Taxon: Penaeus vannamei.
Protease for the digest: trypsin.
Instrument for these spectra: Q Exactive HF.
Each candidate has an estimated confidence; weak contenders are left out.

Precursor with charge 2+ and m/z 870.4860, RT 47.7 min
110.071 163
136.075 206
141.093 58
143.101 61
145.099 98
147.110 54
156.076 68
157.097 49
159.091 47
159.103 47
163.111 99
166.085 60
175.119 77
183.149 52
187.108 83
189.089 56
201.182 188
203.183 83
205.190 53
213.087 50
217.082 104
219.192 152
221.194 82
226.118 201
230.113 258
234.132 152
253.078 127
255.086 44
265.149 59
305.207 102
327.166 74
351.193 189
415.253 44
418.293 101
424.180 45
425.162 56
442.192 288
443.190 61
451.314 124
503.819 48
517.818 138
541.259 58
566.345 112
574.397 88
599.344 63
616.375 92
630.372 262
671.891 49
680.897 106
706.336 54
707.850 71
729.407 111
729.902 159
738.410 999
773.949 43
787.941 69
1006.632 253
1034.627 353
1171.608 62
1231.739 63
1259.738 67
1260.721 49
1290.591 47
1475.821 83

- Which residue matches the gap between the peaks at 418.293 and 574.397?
  For a gap of 156.104, the match is arginine (R), with residue mass 156.101.

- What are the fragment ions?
  738.410	b10 2+
1034.627	b6
442.192	internal-PQTD
630.372	b8 2+
230.113	internal-QT
1006.632	a6
136.075	imm. Y
226.118	internal-PQ
729.902	b10-NH3 2+
517.818	b6 2+
566.345	b7 2+
729.407	b10-H2O 2+
680.897	b9 2+
217.082	internal-TD
418.293	b1
574.397	b2
1475.821	b10
327.166	internal-PQT
787.941	b11 2+
1259.738	b8
1231.739	a8
166.085	y1
541.259	internal-PQTDV
706.336	y6
671.891	b9-H2O 2+

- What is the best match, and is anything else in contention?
  (+304.21)-LRPLSYPQTDVF (confidence 0.99)

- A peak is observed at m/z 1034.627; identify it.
  Assignment for m/z 1034.627: b6, i.e. the first 6 residues (LRPLSY), charge 1+.

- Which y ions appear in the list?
  y1 and y6.